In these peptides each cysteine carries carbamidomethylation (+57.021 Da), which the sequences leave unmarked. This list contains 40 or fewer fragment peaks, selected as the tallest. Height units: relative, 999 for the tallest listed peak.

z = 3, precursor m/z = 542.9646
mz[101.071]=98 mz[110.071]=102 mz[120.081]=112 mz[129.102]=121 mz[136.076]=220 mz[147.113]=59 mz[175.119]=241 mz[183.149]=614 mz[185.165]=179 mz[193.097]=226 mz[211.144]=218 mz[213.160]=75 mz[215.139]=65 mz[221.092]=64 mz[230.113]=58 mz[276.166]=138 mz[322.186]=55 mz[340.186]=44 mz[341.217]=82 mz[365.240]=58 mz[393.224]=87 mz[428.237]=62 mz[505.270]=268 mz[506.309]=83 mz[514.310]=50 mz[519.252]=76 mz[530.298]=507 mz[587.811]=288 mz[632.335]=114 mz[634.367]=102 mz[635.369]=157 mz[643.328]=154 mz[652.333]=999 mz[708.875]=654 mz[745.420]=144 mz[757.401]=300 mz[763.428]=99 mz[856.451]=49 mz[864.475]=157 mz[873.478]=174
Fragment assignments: 147.113 (y1); 365.240 (y6^2); 530.298 (y10^2); 587.811 (y11^2); 652.333 (y12^2); 708.875 (y13^2); 757.401 (y14^2); 505.270 (y14^3); 211.144 (b2); 129.102 (y1-H2O); 643.328 (y12-H2O^2); 183.149 (a2); 185.165 (internal VL-CO); 213.160 (internal VL)
Proposed sequence: IPIEDGSGEVVLS[Formyl]RK (confidence 0.70); IPIEDGS[Formyl]GEVVLSRK (confidence 0.15)
The doubt is over which residue is modified.
Measured neutral mass: 1625.872 Da

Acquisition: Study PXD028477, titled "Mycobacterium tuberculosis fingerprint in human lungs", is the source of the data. Species in the dataset: Homo sapiens and Mycobacterium tuberculosis H37Rv. The sample: material: exhaled breath condensate; extract: total protein, trypsin digest. Protein digestion was performed with trypsin. Which instrument? Q Exactive HF-X.